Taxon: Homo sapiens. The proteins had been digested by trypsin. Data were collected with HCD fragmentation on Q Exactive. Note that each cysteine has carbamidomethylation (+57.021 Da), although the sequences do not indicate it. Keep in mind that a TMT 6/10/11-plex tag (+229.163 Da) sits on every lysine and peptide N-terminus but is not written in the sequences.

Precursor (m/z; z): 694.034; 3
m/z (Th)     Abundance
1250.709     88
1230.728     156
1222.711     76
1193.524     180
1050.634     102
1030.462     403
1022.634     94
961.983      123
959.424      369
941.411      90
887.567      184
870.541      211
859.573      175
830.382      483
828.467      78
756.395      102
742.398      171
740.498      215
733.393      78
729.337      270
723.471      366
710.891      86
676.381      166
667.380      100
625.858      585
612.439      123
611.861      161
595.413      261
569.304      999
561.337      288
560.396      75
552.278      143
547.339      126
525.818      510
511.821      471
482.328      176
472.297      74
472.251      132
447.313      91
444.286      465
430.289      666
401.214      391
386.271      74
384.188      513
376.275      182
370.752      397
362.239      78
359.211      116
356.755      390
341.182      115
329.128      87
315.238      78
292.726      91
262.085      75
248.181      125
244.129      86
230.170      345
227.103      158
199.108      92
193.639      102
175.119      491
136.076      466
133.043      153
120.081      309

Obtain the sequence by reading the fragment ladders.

With a charge of 3+, the precursor at m/z 694.034 amounts to 2079.080 Da as a neutral molecule.

The y series is read from the C-terminus and starts from water plus a proton (19.018):
y1 175.119: +156.101 = R
y3 401.214: +226.095 = perhaps E + P (order unknown)
y4 472.251: +71.037 = A
y5 569.304: +97.053 = P
y6 729.337: +160.033 = C(+57.02)
y7 830.382: +101.045 = T
y8 959.424: +129.042 = E
y9 1030.462: +71.038 = A
y10 1193.524: +163.062 = Y
End of the y ladder to MH+: 886.56 = an unresolved gap

The b series goes from the N-terminus, and its starting value is a proton (1.007):
b1 386.271: +385.264 = R with the terminal +229.16
b3 612.439: +226.168 = a mass that would fit L/I + L/I
b4 740.498: +128.059 = Q
b5 887.567: +147.069 = F
b6 1050.634: +163.067 = Y
b8 1250.709: +200.075 = perhaps A + E (order unknown)

These singly charged ions give only part of the sequence: R(226.168 Da)QFYAETCPA(226.095 Da)R.

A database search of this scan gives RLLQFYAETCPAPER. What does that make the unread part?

LL accounts for the 226.168 gap (calc. 226.168).
PE accounts for the 226.095 gap (calc. 226.095).
The whole peptide comes to 2079.077 Da, against 2079.080 measured.

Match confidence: confident, 99%
Peak labels: Imm-F at 120.081, Imm-C(cam) at 133.043, Imm-Y at 136.076, y1 at 175.119, b1²⁺ at 193.639, internal PE-CO at 199.108, internal PE at 227.103, cleaved tag at 230.170, internal TC at 262.085, internal CPA at 329.128, b4-NH3²⁺ at 362.239, b4²⁺ at 370.752, y3-NH3 at 384.188, b1 at 386.271, y3 at 401.214, b5²⁺ at 444.286, y4 at 472.251, b2-NH3 at 482.328, b6²⁺ at 525.818, y5-NH3 at 552.278, b7²⁺ at 561.337, y5 at 569.304, b3-NH3 at 595.413, b3 at 612.439, b8²⁺ at 625.858, b9-H2O²⁺ at 667.380, b9²⁺ at 676.381, b4-NH3 at 723.471, y6 at 729.337, b4 at 740.498, b10²⁺ at 756.395, y7 at 830.382, a5 at 859.573, b5-NH3 at 870.541, b5 at 887.567, y8-H2O at 941.411, y8 at 959.424, a6 at 1022.634, y9 at 1030.462, b6 at 1050.634, y10 at 1193.524, a8 at 1222.711, b8 at 1250.709